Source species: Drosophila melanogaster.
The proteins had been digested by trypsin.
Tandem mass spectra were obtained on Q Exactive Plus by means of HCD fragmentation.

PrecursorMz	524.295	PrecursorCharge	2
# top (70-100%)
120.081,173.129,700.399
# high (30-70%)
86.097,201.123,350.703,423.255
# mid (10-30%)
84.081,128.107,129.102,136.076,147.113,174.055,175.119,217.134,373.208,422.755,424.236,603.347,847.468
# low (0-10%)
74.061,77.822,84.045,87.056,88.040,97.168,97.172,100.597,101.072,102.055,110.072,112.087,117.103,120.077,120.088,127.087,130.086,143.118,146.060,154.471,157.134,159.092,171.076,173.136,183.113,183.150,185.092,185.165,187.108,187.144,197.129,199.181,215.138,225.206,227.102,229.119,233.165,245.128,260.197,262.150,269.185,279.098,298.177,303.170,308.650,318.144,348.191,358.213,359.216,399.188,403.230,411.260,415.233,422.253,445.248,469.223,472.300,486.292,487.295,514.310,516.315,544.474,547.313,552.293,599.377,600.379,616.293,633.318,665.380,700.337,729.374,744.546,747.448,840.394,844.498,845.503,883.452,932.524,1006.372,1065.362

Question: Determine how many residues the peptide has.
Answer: Number of residues: 9.

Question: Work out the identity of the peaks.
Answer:
| m/z | ion |
|---|---|
| 175.119 | y1 +R |
| 403.230 | y3 +ID |
| 516.315 | y4 +L |
| 603.347 | y5 +S |
| 700.399 | y6 +P |
| 350.703 | y6^2+ |
| 847.468 | y7 +F |
| 424.236 | y7^2+ |
| 201.123 | b2 +SL |
| 348.191 | b3 +F |
| 445.248 | b4 +P |
| 415.233 | y7-H2O^2+ |
| 183.113 | b2-H2O |
| 173.129 | a2 |
| 185.092 | int(PS) |
| 217.134 | int(FP-CO) |
| 229.119 | int(ID) |
| 245.128 | int(FP) |
| 298.177 | int(PSL) |
| 358.213 | int(LFP) |
| 411.260 | int(PSLI) |
| 86.097 | Imm-L/I |
| 88.040 | Imm-D |
| 112.087 | Imm-R-NH3 |
| 120.081 | Imm-F |

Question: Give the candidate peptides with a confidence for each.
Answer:
#1 SLFPSLIDR | very strong

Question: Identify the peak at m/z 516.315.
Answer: At m/z 516.315: y4, corresponding to the last 4 residues (LIDR), charge 1+.

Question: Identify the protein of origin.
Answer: Protein kish (ksh, Q9VWH8), residues 26 to 34.

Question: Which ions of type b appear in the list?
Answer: b2, b3 and b4.